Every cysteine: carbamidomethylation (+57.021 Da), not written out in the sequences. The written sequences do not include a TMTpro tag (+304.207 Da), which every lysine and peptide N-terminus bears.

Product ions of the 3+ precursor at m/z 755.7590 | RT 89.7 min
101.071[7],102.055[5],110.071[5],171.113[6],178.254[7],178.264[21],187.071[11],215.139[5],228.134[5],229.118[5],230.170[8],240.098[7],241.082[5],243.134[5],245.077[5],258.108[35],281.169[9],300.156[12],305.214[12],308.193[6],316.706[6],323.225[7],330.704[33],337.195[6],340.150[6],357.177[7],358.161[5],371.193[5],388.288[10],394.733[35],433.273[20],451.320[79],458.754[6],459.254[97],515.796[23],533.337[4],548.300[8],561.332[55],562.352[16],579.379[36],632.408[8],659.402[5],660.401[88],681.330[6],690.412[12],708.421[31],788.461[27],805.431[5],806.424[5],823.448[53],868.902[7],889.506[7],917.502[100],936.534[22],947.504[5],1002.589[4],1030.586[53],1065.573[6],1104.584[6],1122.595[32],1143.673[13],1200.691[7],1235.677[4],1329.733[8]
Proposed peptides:
* QQVQELLGELDEQK 99%
Monoisotopic mass: 2264.2509 Da
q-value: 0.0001
Species: Mus musculus
Measured neutral mass: 2264.255 Da
Explained peaks:
101.071[7] "imm Q",102.055[5] "imm E",110.071[5] "none",171.113[6] "int. LG",178.254[7] "none",178.264[21] "none",187.071[11] "int. GE",215.139[5] "int. EL-28",228.134[5] "int. QV",229.118[5] "int. LD",230.170[8] "none",240.098[7] "int. QE-18",241.082[5] "none",243.134[5] "int. EL",245.077[5] "int. DE",258.108[35] "int. QE",281.169[9] "none",300.156[12] "int. LGE",305.214[12] "tag ion",308.193[6] "none",316.706[6] "none",323.225[7] "none",330.704[33] "none",337.195[6] "none",340.150[6] "int. ELD-18",357.177[7] "int. VQE",358.161[5] "int. ELD",371.193[5] "int. QEL",388.288[10] "none",394.733[35] "none",433.273[20] "b1",451.320[79] "y1",458.754[6] "none",459.254[97] "none",515.796[23] "none",533.337[4] "a2",548.300[8] "none",561.332[55] "b2",562.352[16] "y2-17",579.379[36] "y2",632.408[8] "a3",659.402[5] "none",660.401[88] "b3",681.330[6] "none",690.412[12] "y3-18",708.421[31] "y3",788.461[27] "b4",805.431[5] "y4-18",806.424[5] "y4-17",823.448[53] "y4",868.902[7] "none",889.506[7] "a5",917.502[100] "b5",936.534[22] "y5",947.504[5] "none",1002.589[4] "a6",1030.586[53] "b6",1065.573[6] "y6",1104.584[6] "y7-18",1122.595[32] "y7",1143.673[13] "b7",1200.691[7] "b8",1235.677[4] "y8",1329.733[8] "b9"

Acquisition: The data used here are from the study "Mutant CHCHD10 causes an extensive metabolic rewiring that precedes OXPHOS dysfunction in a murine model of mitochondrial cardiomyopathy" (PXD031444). Taxonomy: Mus musculus. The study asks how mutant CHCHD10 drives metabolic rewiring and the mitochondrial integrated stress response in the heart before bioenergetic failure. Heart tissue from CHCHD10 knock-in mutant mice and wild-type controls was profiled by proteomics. Sample details: material: heart. The proteins were cleaved with trypsin. The peptide ions were fragmented by HCD; the mass spectrometer was Orbitrap Fusion Lumos.